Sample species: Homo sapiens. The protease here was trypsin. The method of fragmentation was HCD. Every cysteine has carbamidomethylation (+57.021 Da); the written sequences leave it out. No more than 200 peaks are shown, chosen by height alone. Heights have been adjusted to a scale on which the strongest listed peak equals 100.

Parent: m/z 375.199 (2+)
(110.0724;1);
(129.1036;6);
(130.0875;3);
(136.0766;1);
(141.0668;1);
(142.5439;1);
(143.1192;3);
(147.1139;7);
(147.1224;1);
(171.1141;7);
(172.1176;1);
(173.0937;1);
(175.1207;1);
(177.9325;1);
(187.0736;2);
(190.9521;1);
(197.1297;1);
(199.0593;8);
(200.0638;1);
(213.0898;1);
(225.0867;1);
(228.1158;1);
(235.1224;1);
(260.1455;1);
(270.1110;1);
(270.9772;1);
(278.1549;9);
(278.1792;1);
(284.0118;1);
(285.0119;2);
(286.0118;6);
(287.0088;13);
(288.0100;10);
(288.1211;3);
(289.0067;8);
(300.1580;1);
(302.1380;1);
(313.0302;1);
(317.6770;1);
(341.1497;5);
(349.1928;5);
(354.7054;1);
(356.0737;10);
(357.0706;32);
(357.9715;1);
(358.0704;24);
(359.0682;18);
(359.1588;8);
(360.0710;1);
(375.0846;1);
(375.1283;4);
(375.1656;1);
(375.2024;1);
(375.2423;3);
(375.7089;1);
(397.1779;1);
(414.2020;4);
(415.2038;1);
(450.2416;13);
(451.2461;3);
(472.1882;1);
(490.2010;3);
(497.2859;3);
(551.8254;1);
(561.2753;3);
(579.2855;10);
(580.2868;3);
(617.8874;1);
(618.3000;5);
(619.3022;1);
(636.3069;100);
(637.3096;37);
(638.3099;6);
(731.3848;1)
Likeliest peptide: IGETAMK
How sure: almost certain
Mods: none; Chemical formula: C31H56N8O11S; Explained intensity: 58%; Bonds covered: 6 of 6; Measured neutral mass: 748.383 Da; Order not fixed by the main ion series: none
Interpreted peaks: 147.1139: y1, 278.1549: y2, 349.1928: y3, 450.2416: y4, 579.2855: y5, 636.3069: y6, 171.1141: b2, 300.1580: b3, 129.1036: y1-H2O, 130.0875: y1-NH3, 260.1455: y2-H2O, 561.2753: y5-H2O, 618.3000: y6-H2O, 143.1192: a2, 375.2024: p++, 173.0937: internal TA, 187.0736: internal GE, 270.1110: internal GET-H2O, 288.1211: internal GET, 302.1380: internal ETA, 359.1588: internal GETA, 172.1176: b2 M+1, 451.2461: y4 M+1, 580.2868: y5 M+1, 619.3022: y6-H2O M+1, 637.3096: y6 M+1, 638.3099: y6 M+2